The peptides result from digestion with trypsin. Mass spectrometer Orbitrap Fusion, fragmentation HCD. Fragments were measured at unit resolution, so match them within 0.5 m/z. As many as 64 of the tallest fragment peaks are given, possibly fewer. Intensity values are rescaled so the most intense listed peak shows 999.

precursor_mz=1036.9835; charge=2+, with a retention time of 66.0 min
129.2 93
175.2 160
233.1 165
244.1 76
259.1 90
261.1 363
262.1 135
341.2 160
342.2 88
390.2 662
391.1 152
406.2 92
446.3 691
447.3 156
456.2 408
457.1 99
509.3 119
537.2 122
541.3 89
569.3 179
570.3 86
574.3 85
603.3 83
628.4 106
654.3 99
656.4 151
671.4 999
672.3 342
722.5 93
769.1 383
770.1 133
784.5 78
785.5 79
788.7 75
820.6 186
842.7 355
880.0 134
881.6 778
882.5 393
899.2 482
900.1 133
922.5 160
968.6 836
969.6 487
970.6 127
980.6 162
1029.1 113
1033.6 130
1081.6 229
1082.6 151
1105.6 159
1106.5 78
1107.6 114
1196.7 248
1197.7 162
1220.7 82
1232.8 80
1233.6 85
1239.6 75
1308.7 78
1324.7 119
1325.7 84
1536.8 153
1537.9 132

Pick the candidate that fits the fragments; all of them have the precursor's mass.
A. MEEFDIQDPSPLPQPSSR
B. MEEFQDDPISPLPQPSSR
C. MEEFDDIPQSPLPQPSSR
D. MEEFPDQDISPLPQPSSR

Candidate D.

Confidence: near certain
Assignments: 175.2 [y1], 233.1 [a2], 261.1 [b2], 390.2 [b3], 391.1 [b3 M+1], 446.3 [y4], 447.3 [y4 M+1], 509.3 [a4], 537.2 [b4], 541.3 [y10^2+], 574.3 [y5], 671.4 [y6], 672.3 [y6 M+1], 769.1 [y14^2+], 784.5 [y7], 842.7 [y15^2+], 881.6 [y8], 882.5 [y8 M+1], 968.6 [y9], 969.6 [y9 M+1], 1081.6 [y10], 1082.6 [y10 M+1], 1105.6 [b9], 1106.5 [b9 M+1], 1196.7 [y11], 1197.7 [y11 M+1], 1324.7 [y12], 1325.7 [y12 M+1], 1536.8 [y14], 1537.9 [y14 M+1]